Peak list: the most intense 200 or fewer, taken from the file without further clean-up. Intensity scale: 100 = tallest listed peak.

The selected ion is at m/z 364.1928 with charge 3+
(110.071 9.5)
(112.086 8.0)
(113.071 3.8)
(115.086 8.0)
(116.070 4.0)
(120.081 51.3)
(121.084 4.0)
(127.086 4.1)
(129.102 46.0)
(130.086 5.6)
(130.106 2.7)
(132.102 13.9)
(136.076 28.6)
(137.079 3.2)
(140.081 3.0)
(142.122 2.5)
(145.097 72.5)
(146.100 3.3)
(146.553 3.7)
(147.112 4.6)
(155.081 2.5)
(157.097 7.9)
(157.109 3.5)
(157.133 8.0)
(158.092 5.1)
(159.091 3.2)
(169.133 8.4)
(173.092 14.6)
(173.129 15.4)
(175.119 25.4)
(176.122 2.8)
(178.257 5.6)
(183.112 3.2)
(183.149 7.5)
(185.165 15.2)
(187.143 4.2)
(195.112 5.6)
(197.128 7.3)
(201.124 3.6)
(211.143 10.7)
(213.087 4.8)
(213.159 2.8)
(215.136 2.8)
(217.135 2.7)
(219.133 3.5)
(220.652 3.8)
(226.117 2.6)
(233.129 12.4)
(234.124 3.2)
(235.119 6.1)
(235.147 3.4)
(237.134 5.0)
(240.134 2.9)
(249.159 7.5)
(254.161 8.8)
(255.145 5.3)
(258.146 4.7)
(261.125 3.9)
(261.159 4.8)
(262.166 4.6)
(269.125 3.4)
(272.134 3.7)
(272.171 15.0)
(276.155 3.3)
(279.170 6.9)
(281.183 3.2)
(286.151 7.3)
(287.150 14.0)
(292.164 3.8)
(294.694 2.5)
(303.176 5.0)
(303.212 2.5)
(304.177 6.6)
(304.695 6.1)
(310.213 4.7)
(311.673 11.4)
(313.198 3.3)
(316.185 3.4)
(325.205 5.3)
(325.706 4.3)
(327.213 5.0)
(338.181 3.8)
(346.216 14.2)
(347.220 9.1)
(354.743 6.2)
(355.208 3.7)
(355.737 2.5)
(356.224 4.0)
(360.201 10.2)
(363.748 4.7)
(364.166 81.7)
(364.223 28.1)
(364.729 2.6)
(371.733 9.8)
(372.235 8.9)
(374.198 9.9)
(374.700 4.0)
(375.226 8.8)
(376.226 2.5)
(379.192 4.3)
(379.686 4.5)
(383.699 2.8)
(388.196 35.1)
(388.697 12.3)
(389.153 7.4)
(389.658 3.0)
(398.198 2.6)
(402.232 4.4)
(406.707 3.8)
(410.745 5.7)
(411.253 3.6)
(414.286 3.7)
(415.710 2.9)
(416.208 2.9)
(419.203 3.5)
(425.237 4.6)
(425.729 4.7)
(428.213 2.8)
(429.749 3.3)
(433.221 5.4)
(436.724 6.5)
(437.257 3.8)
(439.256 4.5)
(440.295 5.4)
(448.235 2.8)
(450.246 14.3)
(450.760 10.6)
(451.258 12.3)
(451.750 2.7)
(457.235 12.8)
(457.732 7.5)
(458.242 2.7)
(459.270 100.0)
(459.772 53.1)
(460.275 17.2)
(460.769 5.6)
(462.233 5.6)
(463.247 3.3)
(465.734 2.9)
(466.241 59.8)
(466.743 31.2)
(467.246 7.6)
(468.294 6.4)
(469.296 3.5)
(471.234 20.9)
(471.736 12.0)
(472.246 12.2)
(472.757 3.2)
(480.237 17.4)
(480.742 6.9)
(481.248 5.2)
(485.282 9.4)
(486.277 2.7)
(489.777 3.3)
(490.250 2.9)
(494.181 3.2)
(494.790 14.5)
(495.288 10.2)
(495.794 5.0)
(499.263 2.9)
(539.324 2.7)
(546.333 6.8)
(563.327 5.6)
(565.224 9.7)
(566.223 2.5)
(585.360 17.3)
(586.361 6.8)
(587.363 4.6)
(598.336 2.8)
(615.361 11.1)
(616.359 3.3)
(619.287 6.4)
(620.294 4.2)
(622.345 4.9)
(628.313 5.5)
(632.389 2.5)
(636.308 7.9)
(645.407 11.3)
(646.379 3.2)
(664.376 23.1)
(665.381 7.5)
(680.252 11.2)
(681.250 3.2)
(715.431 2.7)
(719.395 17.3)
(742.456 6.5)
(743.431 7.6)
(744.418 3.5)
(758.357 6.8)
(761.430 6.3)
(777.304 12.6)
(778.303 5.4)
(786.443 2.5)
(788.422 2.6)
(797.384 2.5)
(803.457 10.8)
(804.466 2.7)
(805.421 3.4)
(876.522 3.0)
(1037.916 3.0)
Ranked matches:
#1 FREGERPSL	0.99
PTMs: none
Molecular formula: C47H75N15O15
Theoretical neutral mass: 1089.5567 Da
Intensity explained: 16%
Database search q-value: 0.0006
Taxon: Homo sapiens
Precursor neutral mass: 1089.557 Da
Order taken from the database: none
Annotated peaks: 112.086 -> immonium R-17; 120.081 -> immonium F; 121.084 -> immonium F 13C; 132.102 -> y1; 201.124 -> y2-18; 219.133 -> y2; 287.150 -> b2-17; 292.164 -> y5-18^2; 304.177 -> b2; 316.185 -> y3; 379.192 -> b6-18^2; 379.686 -> b6-17^2; 388.196 -> b6^2; 388.697 -> b6^2 13C; 428.213 -> b7-17^2; 433.221 -> b3; 436.724 -> b7^2; 463.247 -> y8-18^2; 471.234 -> b8-18^2; 471.736 -> b8-18^2 13C; 472.246 -> y8^2; 480.237 -> b8^2; 480.742 -> b8^2 13C; 481.248 -> b8^2 13C2; 490.250 -> b4; 619.287 -> b5; 620.294 -> b5 13C; 758.357 -> b6-17

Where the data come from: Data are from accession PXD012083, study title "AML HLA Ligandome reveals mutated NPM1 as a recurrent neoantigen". The sample under study is from Homo sapiens. Experimental condition: clinical group: acute myeloid leukemia; extract: HLA-bound peptides (immunoprecipitation). Which protease was used? None; the peptides were measured undigested. The technique used to fragment the peptides was HCD.